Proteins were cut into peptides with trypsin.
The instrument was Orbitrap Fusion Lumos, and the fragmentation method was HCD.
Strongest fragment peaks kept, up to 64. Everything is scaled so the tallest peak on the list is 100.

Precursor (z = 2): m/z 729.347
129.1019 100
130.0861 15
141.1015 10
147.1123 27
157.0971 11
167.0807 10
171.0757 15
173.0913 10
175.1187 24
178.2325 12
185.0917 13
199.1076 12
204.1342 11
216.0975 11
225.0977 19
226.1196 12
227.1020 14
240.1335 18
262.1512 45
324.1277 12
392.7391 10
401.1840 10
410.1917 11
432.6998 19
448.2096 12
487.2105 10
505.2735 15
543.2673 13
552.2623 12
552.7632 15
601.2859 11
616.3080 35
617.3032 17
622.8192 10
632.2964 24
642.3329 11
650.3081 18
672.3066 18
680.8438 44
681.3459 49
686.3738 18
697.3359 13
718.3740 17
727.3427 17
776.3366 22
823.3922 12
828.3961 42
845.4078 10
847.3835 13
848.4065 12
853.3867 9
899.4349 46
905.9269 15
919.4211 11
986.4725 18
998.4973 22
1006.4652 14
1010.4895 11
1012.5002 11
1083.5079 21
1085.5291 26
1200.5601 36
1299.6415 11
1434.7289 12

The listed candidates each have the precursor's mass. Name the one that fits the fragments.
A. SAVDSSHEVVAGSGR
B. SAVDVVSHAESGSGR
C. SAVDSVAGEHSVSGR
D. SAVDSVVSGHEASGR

Pick C, SAVDSVAGEHSVSGR.

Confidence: 0.90
Annotated peaks: 175.12 y1, 240.13 b3-H2O, 324.13 GEH internal, 505.27 y5, 543.27 y11 2+, 642.33 y6, 650.31 y13 2+, 828.40 y8, 899.43 y9, 998.50 y10, 1085.53 y11, 1200.56 y12, 1299.64 y13